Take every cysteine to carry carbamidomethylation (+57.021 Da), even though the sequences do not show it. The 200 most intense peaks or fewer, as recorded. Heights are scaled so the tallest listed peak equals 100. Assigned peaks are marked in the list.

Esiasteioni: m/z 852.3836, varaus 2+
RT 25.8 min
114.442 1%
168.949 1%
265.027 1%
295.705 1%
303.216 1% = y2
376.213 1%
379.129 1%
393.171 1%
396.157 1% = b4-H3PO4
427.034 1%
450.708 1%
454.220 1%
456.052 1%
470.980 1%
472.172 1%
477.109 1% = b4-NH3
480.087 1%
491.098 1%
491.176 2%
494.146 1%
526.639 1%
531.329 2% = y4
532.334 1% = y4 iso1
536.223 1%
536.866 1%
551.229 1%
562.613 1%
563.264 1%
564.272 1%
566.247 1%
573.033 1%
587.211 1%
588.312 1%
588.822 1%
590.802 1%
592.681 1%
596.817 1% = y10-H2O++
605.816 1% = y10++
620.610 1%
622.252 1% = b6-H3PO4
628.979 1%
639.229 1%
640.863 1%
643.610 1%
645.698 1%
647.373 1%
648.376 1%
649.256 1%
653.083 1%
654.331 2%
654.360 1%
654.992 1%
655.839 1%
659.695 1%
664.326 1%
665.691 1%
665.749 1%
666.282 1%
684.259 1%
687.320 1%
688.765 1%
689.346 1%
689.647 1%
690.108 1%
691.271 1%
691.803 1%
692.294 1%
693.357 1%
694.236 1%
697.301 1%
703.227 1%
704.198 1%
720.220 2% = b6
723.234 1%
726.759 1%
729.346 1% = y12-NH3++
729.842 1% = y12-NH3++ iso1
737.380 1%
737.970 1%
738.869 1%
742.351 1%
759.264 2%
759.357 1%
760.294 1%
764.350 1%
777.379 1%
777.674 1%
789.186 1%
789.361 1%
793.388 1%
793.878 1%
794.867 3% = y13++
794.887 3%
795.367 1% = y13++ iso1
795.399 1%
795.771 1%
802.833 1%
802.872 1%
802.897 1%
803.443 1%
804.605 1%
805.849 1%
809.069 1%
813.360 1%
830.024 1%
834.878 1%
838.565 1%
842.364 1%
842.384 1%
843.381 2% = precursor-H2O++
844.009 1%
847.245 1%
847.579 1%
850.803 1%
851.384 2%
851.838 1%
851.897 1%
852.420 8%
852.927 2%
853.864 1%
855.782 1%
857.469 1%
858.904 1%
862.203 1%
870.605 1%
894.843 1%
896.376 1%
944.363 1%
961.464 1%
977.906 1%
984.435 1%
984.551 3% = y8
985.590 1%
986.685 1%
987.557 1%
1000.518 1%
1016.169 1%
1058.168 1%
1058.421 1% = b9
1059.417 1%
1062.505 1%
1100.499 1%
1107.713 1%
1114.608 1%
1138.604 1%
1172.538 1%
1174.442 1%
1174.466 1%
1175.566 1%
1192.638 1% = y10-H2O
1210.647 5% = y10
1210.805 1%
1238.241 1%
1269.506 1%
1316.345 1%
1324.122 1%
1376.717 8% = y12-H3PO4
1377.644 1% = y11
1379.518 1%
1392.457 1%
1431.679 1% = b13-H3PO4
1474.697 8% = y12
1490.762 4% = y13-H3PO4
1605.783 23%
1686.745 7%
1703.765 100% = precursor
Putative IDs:
1) DNPS[Phospho]PEPQLDDIKR (prob. 90%)
PTMs: phosphorylation on S4
Monoisotopic mass: 1702.7563 Da
Precursor error: -2.2 ppm
Intensity explained: 56%
Backbone bonds with an ion: 8 of 13
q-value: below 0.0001
Protein's organism: Homo sapiens
Residues the ladder does not order: P5-E6, P7-L9, D11-I12, K13-R14

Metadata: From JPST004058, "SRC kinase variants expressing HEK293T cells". The sample analysed here came from Homo sapiens. Recorded for this sample: strain: HEK293T; material: cell lysate; extract: TiO2 phosphopeptide enrichment; genotype: GFP only (control). Protease: trypsin.